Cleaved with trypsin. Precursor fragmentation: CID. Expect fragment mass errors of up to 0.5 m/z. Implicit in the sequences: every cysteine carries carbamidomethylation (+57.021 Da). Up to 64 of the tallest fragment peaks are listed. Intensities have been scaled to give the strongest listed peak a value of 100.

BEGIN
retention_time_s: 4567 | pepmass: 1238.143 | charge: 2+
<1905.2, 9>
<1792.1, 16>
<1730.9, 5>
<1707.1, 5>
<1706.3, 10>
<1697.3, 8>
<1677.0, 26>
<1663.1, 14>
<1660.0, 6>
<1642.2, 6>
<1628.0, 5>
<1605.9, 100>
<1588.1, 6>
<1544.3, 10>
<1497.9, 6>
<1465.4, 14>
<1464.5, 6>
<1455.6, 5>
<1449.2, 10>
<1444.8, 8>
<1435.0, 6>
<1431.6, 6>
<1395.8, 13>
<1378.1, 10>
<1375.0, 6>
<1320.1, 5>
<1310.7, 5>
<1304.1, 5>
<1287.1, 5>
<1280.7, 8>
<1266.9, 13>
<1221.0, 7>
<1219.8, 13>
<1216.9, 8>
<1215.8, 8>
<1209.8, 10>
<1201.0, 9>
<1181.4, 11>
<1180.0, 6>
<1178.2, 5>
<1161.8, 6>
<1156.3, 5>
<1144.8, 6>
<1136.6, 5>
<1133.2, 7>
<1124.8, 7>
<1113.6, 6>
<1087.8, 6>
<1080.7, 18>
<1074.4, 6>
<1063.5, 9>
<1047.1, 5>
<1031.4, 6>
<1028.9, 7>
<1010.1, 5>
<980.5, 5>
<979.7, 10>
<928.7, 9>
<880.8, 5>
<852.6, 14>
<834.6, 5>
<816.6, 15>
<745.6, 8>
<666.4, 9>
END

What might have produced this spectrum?
TIDQLLDAPLESVTYAAEDLGIK - secure, 99%

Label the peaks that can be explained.
ion	m/z
y15	1605.9
y16	1677.0
y10 or b10	1080.7
y17	1792.1
y8	816.6
b8-H2O	852.6
y13	1395.8
y12	1266.9
b11	1209.8
y9	979.7
y18	1905.2
b6-H2O	666.4
y7	745.6
y11-H2O	1161.8
b16	1730.9

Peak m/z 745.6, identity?
m/z 745.6 is identified as y7, representing the last 7 residues (AEDLGIK), charge 1+.

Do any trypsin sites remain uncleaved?
No missed sites.